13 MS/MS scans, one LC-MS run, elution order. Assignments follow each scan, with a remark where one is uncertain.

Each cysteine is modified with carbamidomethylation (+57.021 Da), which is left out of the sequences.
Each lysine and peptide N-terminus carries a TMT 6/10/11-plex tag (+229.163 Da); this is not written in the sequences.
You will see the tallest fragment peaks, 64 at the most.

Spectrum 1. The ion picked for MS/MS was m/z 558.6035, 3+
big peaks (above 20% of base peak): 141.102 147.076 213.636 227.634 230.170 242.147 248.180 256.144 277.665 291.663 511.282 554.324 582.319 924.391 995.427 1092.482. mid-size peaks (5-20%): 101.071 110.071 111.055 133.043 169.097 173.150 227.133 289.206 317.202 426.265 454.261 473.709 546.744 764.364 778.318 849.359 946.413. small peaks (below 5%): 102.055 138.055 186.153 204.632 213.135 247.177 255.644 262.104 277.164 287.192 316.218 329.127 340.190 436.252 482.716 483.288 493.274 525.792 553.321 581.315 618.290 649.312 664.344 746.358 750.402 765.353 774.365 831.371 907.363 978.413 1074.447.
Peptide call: unknown

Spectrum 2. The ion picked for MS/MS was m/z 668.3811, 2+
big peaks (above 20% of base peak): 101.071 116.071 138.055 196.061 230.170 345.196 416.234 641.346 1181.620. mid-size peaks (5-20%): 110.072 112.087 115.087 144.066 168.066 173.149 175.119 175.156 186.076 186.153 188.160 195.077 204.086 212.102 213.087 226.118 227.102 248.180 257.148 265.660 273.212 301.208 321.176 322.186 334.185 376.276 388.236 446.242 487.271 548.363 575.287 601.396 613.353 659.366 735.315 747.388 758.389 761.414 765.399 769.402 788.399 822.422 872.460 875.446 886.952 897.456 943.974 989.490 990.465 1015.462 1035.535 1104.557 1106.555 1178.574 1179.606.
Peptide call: unknown

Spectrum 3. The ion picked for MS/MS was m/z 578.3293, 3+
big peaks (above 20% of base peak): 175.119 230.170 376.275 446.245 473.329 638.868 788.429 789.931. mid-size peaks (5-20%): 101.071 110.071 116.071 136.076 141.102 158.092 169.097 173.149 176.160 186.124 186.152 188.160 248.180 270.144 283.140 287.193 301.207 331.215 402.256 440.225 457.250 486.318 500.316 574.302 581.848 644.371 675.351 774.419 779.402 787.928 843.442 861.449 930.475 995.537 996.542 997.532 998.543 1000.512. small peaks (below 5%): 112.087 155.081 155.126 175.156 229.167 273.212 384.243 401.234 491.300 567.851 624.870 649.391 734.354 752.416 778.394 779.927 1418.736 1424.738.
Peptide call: TDKPVYNPGQR
How sure: 99%
Cleavages seen: 7 of 10
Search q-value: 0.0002
Peak annotations: 175.119 [y1]; 457.250 [y4]; 734.354 [y6]; 930.475 [y8]; 644.371 [y9^2]; 331.215 [b1]; 446.245 [b2]; 402.256 [b3^2]; 500.316 [b5^2]; 581.848 [b6^2]; 638.868 [b7^2]; 779.927 [b10^2]; 158.092 [y1-17]; 440.225 [y4-17]; 283.140 [int. PGQ]; 101.071 [imm. Q]; 112.087 [imm. R-17]; 136.076 [imm. Y]; 230.170 [tag ion]

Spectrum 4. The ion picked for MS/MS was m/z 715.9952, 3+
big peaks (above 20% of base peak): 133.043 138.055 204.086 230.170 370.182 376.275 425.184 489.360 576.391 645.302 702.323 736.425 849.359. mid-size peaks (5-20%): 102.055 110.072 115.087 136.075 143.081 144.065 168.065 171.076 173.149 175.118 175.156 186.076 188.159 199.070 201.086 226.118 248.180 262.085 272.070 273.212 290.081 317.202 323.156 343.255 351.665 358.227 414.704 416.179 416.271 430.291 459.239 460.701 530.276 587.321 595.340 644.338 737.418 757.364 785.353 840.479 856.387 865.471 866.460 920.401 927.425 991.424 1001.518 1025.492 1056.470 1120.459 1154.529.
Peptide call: DGGADGM(ox)AAECECSIK via the M+1 peak
How sure: 99%
Cleavages seen: 13 of 15
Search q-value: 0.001
Peak annotations: 376.275 [y1]; 489.360 [y2]; 576.391 [y3]; 736.425 [y4]; 865.471 [y5]; 1025.492 [y6]; 1154.529 [y7]; 459.239 [b3]; 530.276 [b4]; 645.302 [b5]; 702.323 [b6]; 849.359 [b7]; 920.401 [b8]; 991.424 [b9]; 317.202 [a1]; 102.055 [imm. E]; 133.043 [imm. C(cam)]; 230.170 [tag ion]

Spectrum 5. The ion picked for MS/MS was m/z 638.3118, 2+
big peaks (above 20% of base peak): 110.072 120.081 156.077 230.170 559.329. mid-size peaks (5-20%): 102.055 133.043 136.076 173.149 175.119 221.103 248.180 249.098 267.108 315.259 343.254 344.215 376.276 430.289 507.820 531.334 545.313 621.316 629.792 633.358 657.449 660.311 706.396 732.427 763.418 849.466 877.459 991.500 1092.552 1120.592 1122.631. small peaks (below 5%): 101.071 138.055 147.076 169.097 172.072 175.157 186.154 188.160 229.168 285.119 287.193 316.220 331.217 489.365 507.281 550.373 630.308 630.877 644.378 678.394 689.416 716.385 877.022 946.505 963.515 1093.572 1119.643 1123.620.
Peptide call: ISEFGNNEH
How sure: 99%
Cleavages seen: 8 of 8
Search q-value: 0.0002
Peak annotations: 156.077 [y1]; 285.119 [y2]; 343.254 [b1]; 430.289 [b2]; 559.329 [b3]; 706.396 [b4]; 763.418 [b5]; 877.459 [b6]; 991.500 [b7]; 267.108 [y2-18]; 315.259 [a1]; 531.334 [a3]; 849.466 [a6]; 963.515 [a7]; 629.792 [precursor-17^2]; 172.072 [int. GN]; 102.055 [imm. E]; 110.072 [imm. H]; 120.081 [imm. F]; 230.170 [tag ion]

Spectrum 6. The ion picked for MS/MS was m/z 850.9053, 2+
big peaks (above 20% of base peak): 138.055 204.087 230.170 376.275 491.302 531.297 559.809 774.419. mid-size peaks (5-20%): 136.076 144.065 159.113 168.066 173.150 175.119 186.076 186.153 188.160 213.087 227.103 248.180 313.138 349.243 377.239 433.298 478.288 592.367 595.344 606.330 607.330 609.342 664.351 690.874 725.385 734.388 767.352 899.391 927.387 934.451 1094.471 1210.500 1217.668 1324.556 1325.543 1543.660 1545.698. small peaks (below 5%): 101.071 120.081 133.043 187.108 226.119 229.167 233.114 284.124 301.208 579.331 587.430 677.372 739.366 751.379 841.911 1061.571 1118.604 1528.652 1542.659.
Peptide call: FTECCPADDK
How sure: 99%
Cleavages seen: 9 of 9
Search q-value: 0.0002
Peak annotations: 376.275 [y1]; 491.302 [y2]; 606.330 [y3]; 677.372 [y4]; 774.419 [y5]; 934.451 [y6]; 1094.471 [y7]; 1324.556 [y9]; 377.239 [b1]; 478.288 [b2]; 607.330 [b3]; 767.352 [b4]; 927.387 [b5]; 1210.500 [b8]; 1325.543 [b9]; 349.243 [a1]; 579.331 [a3]; 739.366 [a4]; 899.391 [a5]; 841.911 [precursor-18^2]; 284.124 [int. PAD]; 120.081 [imm. F]; 133.043 [imm. C(cam)]; 230.170 [tag ion]

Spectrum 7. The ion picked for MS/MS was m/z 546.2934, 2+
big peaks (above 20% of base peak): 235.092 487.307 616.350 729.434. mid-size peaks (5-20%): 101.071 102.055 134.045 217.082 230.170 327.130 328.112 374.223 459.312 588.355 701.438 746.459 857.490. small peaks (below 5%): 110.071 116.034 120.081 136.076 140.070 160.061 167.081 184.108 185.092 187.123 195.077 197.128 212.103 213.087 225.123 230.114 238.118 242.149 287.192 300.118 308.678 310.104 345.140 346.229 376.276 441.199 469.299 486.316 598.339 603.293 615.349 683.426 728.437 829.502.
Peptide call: GSLELQTD
How sure: 99%
Cleavages seen: 7 of 7
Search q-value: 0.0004
Peak annotations: 134.045 [y1]; 235.092 [y2]; 287.192 [b1]; 374.223 [b2]; 487.307 [b3]; 616.350 [b4]; 729.434 [b5]; 857.490 [b6]; 116.034 [y1-18]; 217.082 [y2-18]; 345.140 [y3-18]; 469.299 [b3-18]; 598.339 [b4-18]; 346.229 [a2]; 459.312 [a3]; 588.355 [a4]; 701.438 [a5]; 829.502 [a6]; 212.103 [int. QT-18]; 230.114 [int. QT]; 242.149 [int. LQ]; 101.071 [imm. Q]; 102.055 [imm. E]; 230.170 [tag ion]

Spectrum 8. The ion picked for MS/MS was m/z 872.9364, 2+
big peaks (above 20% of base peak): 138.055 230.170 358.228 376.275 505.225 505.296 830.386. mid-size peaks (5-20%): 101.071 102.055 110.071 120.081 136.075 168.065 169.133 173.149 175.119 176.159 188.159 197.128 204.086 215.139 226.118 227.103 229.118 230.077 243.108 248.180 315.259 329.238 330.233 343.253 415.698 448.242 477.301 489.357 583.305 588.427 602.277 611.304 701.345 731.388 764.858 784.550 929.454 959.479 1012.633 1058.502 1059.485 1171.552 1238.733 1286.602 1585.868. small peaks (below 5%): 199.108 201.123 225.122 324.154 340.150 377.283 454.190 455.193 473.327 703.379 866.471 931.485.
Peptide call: CDPVEVELDNQVV
How sure: 90%
Cleavages seen: 7 of 12
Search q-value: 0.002
Peak annotations: 505.225 [b2]; 602.277 [b3]; 701.345 [b4]; 830.386 [b5]; 929.454 [b6]; 1058.502 [b7]; 1286.602 [b9]; 101.071 [imm. Q]; 102.055 [imm. E]; 230.170 [tag ion]

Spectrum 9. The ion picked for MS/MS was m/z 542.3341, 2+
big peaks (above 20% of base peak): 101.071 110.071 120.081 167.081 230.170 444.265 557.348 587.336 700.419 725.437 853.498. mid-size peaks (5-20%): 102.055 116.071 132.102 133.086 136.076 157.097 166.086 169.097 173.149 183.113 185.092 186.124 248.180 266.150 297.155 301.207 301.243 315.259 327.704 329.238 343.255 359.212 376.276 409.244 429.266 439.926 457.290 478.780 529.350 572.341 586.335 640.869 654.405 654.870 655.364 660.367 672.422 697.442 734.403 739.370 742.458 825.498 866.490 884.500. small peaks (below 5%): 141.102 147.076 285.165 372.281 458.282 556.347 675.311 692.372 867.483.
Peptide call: VDLPAQVL
How sure: 99%
Cleavages seen: 7 of 7
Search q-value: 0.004
Peak annotations: 132.102 [y1]; 329.238 [b1]; 444.265 [b2]; 557.348 [b3]; 654.405 [b4]; 725.437 [b5]; 853.498 [b6]; 301.243 [a1]; 529.350 [a3]; 697.442 [a5]; 825.498 [a6]; 297.155 [int. PAQ]; 101.071 [imm. Q]; 230.170 [tag ion]

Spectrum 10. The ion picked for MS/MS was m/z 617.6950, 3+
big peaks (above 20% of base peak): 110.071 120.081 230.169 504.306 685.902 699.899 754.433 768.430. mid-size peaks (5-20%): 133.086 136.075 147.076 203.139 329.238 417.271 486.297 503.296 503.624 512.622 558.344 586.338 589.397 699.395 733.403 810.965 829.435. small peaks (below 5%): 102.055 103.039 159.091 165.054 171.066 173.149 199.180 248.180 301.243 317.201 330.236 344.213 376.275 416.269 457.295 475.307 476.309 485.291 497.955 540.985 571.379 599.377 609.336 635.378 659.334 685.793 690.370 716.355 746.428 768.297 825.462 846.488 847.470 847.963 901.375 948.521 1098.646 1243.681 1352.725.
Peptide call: VQEFLLRPGEHIIA
How sure: 99%
Cleavages seen: 10 of 13
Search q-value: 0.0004
Peak annotations: 203.139 [y2]; 503.296 [y9^2]; 329.238 [b1]; 457.295 [b2]; 586.338 [b3]; 733.403 [b4]; 846.488 [b5]; 558.344 [b7^2]; 635.378 [b9^2]; 699.899 [b10^2]; 768.430 [b11^2]; 1098.646 [b7-17]; 301.243 [a1]; 102.055 [imm. E]; 110.071 [imm. H]; 120.081 [imm. F]; 230.169 [tag ion]

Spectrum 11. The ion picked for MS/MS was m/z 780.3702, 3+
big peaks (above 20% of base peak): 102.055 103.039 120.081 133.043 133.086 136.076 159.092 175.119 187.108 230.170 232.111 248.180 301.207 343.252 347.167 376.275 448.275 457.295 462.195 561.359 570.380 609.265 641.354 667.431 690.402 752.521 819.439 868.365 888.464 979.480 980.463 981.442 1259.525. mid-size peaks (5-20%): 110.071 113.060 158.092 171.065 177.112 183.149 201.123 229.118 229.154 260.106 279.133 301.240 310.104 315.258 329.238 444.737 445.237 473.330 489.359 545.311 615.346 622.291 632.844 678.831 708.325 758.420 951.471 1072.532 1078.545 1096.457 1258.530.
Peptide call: AFLEECVYDLCVFN(deam)GDR via the M+2 peak
How sure: 90%
Cleavages seen: 15 of 16
Peak annotations: 175.119 [y1]; 347.167 [y3]; 462.195 [y4]; 609.265 [y5]; 708.325 [y6]; 868.365 [y7]; 981.442 [y8]; 1096.457 [y9]; 1259.525 [y10]; 301.207 [b1]; 448.275 [b2]; 561.359 [b3]; 690.402 [b4]; 819.439 [b5]; 979.480 [b6]; 1078.545 [b7]; 158.092 [y1-17]; 201.123 [int. DL-28]; 229.118 [int. DL]; 232.111 [int. CV-28]; 260.106 [int. CV]; 102.055 [imm. E]; 120.081 [imm. F]; 133.043 [imm. C(cam)]; 136.076 [imm. Y]; 230.170 [tag ion]

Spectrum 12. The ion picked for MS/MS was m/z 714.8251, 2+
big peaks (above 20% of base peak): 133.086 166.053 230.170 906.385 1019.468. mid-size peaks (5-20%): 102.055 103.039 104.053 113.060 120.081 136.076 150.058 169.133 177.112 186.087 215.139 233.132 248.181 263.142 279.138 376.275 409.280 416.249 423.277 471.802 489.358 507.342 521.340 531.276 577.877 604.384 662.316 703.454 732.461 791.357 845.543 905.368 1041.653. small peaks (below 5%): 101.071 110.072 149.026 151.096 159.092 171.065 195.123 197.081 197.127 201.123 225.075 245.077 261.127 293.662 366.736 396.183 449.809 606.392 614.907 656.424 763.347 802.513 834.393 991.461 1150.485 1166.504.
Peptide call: WDMEDIM(ox)LM
How sure: 55%
Competing matches: WDMEDIMLM(ox) [45%]
The fragments leave the site open.
Peak annotations, taking the likeliest candidate: 150.058 [y1]; 263.142 [y2]; 416.249 [b1]; 531.276 [b2]; 662.316 [b3]; 791.357 [b4]; 906.385 [b5]; 1019.468 [b6]; 1166.504 [b7]; 102.055 [imm. E]; 104.053 [imm. M]; 159.092 [imm. W]; 230.170 [tag ion]

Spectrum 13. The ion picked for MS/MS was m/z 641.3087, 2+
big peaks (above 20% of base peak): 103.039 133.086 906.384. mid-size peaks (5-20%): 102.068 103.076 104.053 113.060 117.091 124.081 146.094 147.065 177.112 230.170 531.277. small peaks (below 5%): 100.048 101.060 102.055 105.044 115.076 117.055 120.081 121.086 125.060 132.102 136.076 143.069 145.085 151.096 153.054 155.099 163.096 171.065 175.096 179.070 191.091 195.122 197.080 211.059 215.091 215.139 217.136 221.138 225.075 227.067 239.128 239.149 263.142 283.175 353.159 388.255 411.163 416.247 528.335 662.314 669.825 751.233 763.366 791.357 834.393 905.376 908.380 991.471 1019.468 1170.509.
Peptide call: WDMEDIML
How sure: 99%
Cleavages seen: 7 of 7
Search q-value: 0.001
Peak annotations: 132.102 [y1]; 263.142 [y2]; 416.247 [b1]; 531.277 [b2]; 662.314 [b3]; 791.357 [b4]; 906.384 [b5]; 1019.468 [b6]; 388.255 [a1]; 763.366 [a4]; 991.471 [a6]; 102.055 [imm. E]; 104.053 [imm. M]; 230.170 [tag ion]

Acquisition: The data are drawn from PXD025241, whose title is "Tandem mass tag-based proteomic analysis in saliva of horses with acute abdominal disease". Organism of origin: Equus caballus. Recorded for this sample: material: saliva; mixed conditions: acute abdominal disease and healthy horses with pooled internal standard. The proteins were cleaved with trypsin. Tandem mass spectra were obtained on Q Exactive Plus.